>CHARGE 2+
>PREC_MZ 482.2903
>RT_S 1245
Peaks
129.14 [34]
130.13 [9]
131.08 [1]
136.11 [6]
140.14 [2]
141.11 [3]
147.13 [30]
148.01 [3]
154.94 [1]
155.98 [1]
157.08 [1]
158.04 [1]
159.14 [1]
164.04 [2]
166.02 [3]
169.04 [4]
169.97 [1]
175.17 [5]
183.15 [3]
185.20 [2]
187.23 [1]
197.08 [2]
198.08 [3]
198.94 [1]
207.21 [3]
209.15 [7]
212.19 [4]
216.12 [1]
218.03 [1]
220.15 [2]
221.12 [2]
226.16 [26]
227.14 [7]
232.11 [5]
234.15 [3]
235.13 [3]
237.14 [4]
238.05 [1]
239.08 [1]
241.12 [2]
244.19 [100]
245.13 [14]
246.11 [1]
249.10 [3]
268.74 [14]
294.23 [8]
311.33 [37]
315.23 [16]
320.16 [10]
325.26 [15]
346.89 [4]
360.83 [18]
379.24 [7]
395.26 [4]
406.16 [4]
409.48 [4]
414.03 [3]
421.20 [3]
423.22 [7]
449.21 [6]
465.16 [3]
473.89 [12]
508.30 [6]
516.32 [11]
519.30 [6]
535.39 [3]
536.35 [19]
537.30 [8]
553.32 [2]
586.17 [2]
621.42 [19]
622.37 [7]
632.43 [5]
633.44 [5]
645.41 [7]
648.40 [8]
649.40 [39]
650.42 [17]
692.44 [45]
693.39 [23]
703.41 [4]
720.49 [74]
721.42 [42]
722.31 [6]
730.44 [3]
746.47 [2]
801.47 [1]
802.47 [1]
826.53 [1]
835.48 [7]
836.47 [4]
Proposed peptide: HRELIAPK (99%)
Molecular formula: C43H74N14O11 | Calculated monoisotopic mass: 962.5661 Da | Bonds covered: 6 of 7 | Taxon: Mycolicibacterium smegmatis | Order taken from the database: H1-R2
Fragment matches:
- y1, 147.13
- y2, 244.19
- y3, 315.23
- b2, 294.23
- b3, 423.22
- b4, 536.35
- b4++, 268.74
- b5, 649.40
- b5++, 325.26
- b6, 720.49
- b6++, 360.83
- y1-H2O, 129.14
- y2-H2O, 226.16
- b3-NH3, 406.16
- b4-NH3, 519.30
- b5-NH3, 632.43
- b6-NH3, 703.41
- a3, 395.26
- a4, 508.30
- a5, 621.42
- b4 isotope, 537.30
- b5 isotope, 650.42
- b6 isotope, 721.42

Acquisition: organism=Mycolicibacterium smegmatis. Experimental condition: material: whole cells; medium: Middlebrook 7H9; time: mid-exponential phase (OD600 0.8); genotype: nagA deletion mutant. Cleavage enzyme: trypsin. Acquired on Orbitrap Fusion. Fragment tolerance: 0.5 m/z.